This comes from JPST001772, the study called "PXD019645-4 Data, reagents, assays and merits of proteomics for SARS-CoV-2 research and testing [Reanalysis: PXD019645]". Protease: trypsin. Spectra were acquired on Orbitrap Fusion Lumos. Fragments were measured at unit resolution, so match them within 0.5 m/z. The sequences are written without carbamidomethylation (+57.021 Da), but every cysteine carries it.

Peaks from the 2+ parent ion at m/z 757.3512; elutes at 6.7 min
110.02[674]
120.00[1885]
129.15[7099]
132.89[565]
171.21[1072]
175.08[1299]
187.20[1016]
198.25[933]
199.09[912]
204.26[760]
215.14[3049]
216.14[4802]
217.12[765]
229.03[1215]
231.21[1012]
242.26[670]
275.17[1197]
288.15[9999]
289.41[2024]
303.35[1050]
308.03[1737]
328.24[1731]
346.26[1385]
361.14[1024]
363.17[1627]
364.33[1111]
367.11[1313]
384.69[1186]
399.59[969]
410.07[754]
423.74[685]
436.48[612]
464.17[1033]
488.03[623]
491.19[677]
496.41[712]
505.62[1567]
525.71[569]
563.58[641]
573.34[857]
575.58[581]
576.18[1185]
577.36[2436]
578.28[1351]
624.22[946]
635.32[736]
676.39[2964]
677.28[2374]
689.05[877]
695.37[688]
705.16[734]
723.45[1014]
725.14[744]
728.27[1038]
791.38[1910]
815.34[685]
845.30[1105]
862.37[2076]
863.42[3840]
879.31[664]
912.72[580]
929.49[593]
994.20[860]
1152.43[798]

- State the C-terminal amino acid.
  Residue: arginine (R).

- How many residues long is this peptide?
  13 amino acid residues.

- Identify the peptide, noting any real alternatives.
  1. SKFCEADVSSDLR	near certain

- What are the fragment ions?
  175.08 [y1], 288.15 [y2], 577.36 [y5], 676.39 [y6], 791.38 [y7], 862.37 [y8], 496.41 [y9++], 576.18 [y10++], 216.14 [b2], 363.17 [b3], 198.25 [b2-H2O], 346.26 [b3-NH3], 635.32 [b5-NH3], 624.22 [a5], 695.37 [a6], 120.00 [imm F]